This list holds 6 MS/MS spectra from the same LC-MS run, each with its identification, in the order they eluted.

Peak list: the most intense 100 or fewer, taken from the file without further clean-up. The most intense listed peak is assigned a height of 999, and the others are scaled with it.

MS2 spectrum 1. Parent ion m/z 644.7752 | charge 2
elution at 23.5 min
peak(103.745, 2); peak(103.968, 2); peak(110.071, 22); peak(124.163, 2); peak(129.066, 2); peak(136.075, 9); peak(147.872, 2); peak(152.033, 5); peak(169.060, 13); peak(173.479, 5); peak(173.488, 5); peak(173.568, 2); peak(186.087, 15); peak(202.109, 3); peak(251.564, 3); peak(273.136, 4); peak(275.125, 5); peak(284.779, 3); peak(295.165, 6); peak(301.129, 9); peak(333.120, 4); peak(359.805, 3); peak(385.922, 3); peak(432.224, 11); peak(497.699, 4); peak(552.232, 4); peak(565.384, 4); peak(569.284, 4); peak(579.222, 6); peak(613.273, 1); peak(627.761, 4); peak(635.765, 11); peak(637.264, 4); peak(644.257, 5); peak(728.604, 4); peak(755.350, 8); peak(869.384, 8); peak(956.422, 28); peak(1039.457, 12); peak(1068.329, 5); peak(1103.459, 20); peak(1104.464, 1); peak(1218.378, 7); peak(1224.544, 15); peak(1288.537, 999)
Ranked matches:
1. GQM[+15.9949]SNGEHHYI (90%)
Theoretical neutral mass: 1287.5302 Da | Precursor error: +4.4 ppm | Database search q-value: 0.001 | Observed mass: 1287.536 Da
Marked peaks: immonium H at 110.071 | immonium Y at 136.075 | b2-NH3 at 169.060 | b2 at 186.087 | y2 at 295.165 | b3 at 333.120 | y3 at 432.224 | b9++ at 497.699 | y9++ at 552.232 | y4 at 569.284 | b10++ at 579.222 | p-H2O++ at 635.765 | y6 at 755.350 | y7 at 869.384 | y8 at 956.422 | y9-CH4SO at 1039.457 | y9 at 1103.459 | y9 iso1 at 1104.464 | p at 1288.537

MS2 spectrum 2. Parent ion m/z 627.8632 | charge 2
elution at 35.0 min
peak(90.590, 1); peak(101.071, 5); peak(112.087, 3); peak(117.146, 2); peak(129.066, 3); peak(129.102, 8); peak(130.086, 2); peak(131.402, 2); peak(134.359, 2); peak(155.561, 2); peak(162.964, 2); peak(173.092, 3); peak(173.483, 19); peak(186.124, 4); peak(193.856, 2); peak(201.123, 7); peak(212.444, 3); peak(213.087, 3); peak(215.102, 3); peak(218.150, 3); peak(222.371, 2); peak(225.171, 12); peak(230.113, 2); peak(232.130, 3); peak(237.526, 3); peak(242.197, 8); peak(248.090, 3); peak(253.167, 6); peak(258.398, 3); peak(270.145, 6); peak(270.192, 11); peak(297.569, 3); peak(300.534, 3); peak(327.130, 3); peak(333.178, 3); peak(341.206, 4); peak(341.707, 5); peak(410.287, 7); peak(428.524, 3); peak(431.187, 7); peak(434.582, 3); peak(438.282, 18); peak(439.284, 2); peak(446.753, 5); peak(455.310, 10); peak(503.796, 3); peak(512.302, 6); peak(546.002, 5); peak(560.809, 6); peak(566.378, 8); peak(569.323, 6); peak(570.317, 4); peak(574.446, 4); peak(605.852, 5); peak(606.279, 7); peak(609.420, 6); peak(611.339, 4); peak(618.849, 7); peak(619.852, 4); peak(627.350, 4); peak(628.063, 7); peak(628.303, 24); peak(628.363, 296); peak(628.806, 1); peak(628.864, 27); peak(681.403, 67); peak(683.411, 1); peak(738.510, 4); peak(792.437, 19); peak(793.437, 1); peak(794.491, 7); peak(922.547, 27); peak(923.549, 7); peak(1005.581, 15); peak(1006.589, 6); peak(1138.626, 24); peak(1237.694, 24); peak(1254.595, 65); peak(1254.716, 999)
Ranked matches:
1. RLPAKDIQTNV (90%)
Theoretical neutral mass: 1253.7092 Da | Precursor error: +2.1 ppm | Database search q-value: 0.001 | Observed mass: 1253.712 Da
Marked peaks: immonium Q at 101.071 | immonium R-NH3 at 112.087 | y2-NH3 at 215.102 | y2 at 232.130 | a2 at 242.197 | b2-NH3 at 253.167 | b2 at 270.192 | y3 at 333.178 | b6++ at 341.206 | a4 at 410.287 | b4 at 438.282 | b4 iso1 at 439.284 | b9-NH3++ at 503.796 | b9++ at 512.302 | b10-NH3++ at 560.809 | b5 at 566.378 | b10++ at 569.323 | p-H2O++ at 618.849 | b6 at 681.403 | b7 at 794.491 | b8 at 922.547 | b8 iso1 at 923.549 | b9-H2O at 1005.581 | b9-H2O iso1 at 1006.589 | p at 1254.716

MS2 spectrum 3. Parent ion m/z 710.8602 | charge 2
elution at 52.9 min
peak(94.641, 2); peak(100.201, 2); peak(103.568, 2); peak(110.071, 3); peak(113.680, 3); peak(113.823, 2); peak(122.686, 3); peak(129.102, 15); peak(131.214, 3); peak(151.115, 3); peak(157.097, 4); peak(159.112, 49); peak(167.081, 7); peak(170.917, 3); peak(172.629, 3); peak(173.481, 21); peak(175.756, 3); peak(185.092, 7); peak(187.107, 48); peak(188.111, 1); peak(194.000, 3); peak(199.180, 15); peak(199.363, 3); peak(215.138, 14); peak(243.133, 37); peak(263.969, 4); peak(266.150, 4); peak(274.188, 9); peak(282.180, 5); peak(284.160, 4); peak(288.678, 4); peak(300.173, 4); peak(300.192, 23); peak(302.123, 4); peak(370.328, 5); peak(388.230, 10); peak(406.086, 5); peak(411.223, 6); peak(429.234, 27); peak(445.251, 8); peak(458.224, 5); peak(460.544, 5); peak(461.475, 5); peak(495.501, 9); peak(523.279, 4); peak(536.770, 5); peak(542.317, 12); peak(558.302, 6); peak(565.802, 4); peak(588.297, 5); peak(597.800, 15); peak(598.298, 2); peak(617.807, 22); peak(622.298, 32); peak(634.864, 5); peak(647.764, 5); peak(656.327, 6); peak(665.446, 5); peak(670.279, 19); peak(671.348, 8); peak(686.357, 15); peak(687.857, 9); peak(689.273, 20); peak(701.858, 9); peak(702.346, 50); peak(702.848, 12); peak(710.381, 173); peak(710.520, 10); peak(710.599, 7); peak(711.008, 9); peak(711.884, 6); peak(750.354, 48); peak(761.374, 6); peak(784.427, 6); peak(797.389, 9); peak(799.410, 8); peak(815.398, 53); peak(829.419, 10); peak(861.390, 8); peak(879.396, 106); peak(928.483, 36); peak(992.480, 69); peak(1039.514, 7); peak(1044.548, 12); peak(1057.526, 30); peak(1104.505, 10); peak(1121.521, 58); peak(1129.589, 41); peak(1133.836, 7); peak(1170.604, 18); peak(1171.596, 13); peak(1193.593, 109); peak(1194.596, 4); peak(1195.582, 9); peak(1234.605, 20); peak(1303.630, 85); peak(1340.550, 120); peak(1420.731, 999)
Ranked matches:
1. SVLEIEQSM[+15.9949]NRV (99%)
Theoretical neutral mass: 1419.7028 Da | Precursor error: +2.2 ppm | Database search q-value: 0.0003 | Observed mass: 1419.706 Da
Marked peaks: a2 at 159.112 | b2 at 187.107 | b2 iso1 at 188.111 | y2 at 274.188 | b3-H2O at 282.180 | b3 at 300.192 | y3 at 388.230 | b4-H2O at 411.223 | b4 at 429.234 | internal IEQS at 458.224 | b5 at 542.317 | y5-CH4SO at 558.302 | y10++ at 617.807 | y5 at 622.298 | y6-CH4SO at 686.357 | p-H2O++ at 701.858 | p-NH3++ at 702.346 | p-NH3++ iso1 at 702.848 | y6 at 750.354 | b7 at 799.410 | y7-CH4SO at 815.398 | y7-H2O at 861.390 | y7 at 879.396 | y8-CH4SO at 928.483 | y8 at 992.480 | y9-CH4SO at 1057.526 | y9-NH3 at 1104.505 | y9 at 1121.521 | y10-CH4SO at 1170.604 | y10 at 1234.605 | b11 at 1303.630

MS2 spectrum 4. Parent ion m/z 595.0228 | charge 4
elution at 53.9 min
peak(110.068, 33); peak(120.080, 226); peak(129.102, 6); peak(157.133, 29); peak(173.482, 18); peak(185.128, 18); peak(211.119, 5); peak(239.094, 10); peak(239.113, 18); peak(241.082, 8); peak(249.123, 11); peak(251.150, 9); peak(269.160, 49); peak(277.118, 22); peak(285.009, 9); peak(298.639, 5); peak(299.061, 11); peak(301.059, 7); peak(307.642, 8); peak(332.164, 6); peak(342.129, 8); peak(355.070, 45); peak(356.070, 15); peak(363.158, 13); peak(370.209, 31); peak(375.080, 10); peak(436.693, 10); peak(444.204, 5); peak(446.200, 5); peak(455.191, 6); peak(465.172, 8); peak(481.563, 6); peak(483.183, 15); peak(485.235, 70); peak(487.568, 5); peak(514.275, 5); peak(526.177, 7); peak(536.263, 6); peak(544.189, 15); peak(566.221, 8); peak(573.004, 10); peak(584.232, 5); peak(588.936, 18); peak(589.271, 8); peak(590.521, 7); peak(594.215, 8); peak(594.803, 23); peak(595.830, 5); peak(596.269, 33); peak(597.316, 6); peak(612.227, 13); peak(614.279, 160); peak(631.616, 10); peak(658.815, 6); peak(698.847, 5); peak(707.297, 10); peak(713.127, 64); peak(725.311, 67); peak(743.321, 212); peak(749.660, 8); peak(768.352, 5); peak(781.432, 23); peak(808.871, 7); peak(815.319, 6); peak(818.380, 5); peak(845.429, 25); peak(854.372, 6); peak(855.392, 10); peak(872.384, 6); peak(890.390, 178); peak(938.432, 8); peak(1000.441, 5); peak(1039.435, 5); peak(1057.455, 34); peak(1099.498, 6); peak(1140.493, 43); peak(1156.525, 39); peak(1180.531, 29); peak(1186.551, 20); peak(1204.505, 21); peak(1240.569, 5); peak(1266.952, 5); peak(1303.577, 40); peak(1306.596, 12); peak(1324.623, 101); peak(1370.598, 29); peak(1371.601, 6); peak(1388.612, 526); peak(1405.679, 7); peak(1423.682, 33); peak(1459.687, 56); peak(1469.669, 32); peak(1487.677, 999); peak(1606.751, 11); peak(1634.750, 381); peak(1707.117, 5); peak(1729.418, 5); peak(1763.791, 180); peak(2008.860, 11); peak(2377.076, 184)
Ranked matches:
1. ALM[+15.9949]GGKRDPEDSDVFEEDTHL (99%)
Theoretical neutral mass: 2376.0540 Da | Precursor error: +3.4 ppm | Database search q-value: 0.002 | Observed mass: 2376.062 Da
Marked peaks: immonium F at 120.080 | a2 at 157.133 | b2 at 185.128 | internal TH-CO at 211.119 | internal TH at 239.113 | internal FE-CO at 249.123 | y2-H2O at 251.150 | y2 at 269.160 | internal FE at 277.118 | y5-H2O++ at 298.639 | y5++ at 307.642 | b3 at 332.164 | internal DPE at 342.129 | y6-H2O++ at 363.158 | y3 at 370.209 | y7-H2O++ at 436.693 | internal EDTH at 483.183 | y4 at 485.235 | b10++ at 536.263 | internal PEDSD at 544.189 | p-H2O++++ at 590.521 | y5 at 614.279 | b17+++ at 631.616 | y6-H2O at 725.311 | y6 at 743.321 | b8-CH4SO at 781.432 | b15-H2O++ at 808.871 | b8 at 845.429 | y7-H2O at 872.384 | y7 at 890.390 | b11 at 1186.551 | b13-H2O at 1370.598 | b13-H2O iso1 at 1371.601 | b13 at 1388.612 | b14-CH4SO at 1423.682 | a14 at 1459.687 | b14-H2O at 1469.669 | b14 at 1487.677 | a15 at 1606.751 | b15 at 1634.750 | b16 at 1763.791 | p at 2377.076

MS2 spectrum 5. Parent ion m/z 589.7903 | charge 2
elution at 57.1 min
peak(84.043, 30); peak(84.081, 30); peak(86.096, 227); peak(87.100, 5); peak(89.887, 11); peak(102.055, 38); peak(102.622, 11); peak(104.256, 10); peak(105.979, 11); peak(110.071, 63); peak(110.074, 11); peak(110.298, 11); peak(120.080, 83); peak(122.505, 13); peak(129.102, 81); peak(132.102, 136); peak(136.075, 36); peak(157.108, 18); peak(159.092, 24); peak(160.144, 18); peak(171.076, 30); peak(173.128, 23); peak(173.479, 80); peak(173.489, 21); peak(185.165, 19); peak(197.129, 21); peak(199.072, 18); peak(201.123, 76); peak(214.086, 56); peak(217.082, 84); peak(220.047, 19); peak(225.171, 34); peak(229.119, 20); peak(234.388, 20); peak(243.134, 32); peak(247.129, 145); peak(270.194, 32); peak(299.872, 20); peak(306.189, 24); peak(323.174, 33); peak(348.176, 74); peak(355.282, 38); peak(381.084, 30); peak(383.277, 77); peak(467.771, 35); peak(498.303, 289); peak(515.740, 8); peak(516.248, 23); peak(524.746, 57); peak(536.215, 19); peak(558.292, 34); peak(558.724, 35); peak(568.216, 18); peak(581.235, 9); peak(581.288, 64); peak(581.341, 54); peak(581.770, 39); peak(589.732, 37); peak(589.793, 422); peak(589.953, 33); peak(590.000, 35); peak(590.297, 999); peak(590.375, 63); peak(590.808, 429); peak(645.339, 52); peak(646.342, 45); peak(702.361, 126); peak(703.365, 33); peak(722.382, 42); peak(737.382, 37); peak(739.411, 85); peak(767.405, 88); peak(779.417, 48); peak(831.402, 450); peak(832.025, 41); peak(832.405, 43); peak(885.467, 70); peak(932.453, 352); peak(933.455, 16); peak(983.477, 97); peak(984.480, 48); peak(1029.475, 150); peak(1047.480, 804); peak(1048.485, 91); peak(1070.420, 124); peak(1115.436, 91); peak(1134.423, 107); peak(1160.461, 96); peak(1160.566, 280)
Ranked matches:
1. RLLDM[+15.9949]GETDL (99%)
Theoretical neutral mass: 1177.5649 Da | Precursor error: +1.0 ppm | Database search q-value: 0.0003 | Observed mass: 1177.566 Da
Marked peaks: immonium E-H2O at 84.043 | immonium L/I at 86.096 | immonium L/I iso1 at 87.100 | immonium E at 102.055 | y1 at 132.102 | internal TD-H2O at 199.072 | internal TD at 217.082 | y2-H2O at 229.119 | y2 at 247.129 | b2 at 270.194 | b5++ at 323.174 | y3 at 348.176 | a3 at 355.282 | b3 at 383.277 | b4 at 498.303 | b5-CH4SO at 581.341 | p++ at 589.793 | b5 at 645.339 | b5 iso1 at 646.342 | b6 at 702.361 | b6 iso1 at 703.365 | b7-CH4SO at 767.405 | b7 at 831.402 | b7 iso1 at 832.405 | b8 at 932.453 | b8 iso1 at 933.455 | b9-CH4SO at 983.477 | b9-CH4SO iso1 at 984.480 | b9-H2O at 1029.475 | b9 at 1047.480 | b9 iso1 at 1048.485

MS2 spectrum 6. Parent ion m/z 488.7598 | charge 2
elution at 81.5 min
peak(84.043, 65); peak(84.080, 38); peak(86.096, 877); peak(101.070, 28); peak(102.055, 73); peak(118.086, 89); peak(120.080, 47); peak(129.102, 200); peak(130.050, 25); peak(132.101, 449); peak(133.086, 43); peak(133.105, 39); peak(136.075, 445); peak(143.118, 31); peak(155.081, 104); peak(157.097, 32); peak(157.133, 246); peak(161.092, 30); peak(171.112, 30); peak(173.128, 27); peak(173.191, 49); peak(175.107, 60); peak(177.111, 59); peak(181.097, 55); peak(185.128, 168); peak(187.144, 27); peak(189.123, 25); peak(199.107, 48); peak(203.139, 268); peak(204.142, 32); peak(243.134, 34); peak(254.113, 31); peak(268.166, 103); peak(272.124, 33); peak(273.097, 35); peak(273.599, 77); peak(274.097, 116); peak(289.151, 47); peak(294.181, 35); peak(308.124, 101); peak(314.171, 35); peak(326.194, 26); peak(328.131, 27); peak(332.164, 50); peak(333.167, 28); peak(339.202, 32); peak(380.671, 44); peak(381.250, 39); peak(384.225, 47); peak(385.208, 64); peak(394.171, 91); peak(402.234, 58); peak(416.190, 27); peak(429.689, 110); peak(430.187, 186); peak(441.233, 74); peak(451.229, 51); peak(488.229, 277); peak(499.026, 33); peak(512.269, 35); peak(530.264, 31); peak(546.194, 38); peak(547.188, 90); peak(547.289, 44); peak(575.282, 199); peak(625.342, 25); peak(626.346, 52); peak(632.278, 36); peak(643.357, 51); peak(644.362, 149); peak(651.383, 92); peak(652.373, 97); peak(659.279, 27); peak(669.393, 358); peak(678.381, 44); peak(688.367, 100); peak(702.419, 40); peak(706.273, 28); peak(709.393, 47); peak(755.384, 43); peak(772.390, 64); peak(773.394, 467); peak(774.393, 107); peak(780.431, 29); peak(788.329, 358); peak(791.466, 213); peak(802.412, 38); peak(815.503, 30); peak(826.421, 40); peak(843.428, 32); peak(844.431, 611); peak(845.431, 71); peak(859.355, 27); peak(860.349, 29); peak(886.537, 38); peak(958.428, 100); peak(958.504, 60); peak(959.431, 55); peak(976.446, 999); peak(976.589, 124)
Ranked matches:
1. SGYPGLLNGV (99%)
Theoretical neutral mass: 975.5025 Da | Precursor error: +2.6 ppm | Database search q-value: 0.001 | Observed mass: 975.505 Da
Marked peaks: immonium L/I at 86.096 | y1 at 118.086 | immonium Y at 136.075 | y2-H2O at 157.097 | y2 at 175.107 | internal PGL at 268.166 | y3-NH3 at 272.124 | y3 at 289.151 | b3 at 308.124 | internal PGLL at 381.250 | y4-H2O at 384.225 | y4-NH3 at 385.208 | y4 at 402.234 | a6 at 547.289 | b6 at 575.282 | y7-NH3 at 652.373 | y7 at 669.393 | b7 at 688.367 | b8 at 802.412

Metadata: Taxon: Homo sapiens. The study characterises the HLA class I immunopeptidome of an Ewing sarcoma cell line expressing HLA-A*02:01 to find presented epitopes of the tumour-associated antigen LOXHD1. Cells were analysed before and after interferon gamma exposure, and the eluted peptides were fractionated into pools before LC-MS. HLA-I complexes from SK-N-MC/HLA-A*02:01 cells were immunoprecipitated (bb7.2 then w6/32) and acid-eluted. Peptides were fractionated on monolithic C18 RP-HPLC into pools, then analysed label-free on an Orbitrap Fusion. Data were acquired on peptides that had not been treated with a protease. Tandem mass spectra were obtained on Orbitrap Fusion.